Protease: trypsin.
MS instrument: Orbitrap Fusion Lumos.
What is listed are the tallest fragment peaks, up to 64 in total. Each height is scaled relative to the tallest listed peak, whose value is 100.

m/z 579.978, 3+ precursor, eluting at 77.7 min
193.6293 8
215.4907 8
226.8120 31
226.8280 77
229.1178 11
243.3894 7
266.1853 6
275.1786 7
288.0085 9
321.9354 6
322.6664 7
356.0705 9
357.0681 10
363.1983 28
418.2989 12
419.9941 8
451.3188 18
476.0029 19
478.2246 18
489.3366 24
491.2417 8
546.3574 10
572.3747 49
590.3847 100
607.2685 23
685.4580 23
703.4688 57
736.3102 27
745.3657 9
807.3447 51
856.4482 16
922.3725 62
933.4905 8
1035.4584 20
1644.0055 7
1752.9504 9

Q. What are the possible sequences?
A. [+304.2071]-LATIIDAEEDSTR
Match confidence: 0.99

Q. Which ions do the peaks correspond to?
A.
internal ID 229.1178
y3 363.1983
b1 418.2989
y4 478.2246
b2 489.3366
b3-18 572.3747
b3 590.3847
y5 607.2685
b4-18 685.4580
b4 703.4688
y6 736.3102
y7 807.3447
y8 922.3725
y9 1035.4584

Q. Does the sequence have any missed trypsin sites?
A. No missed sites.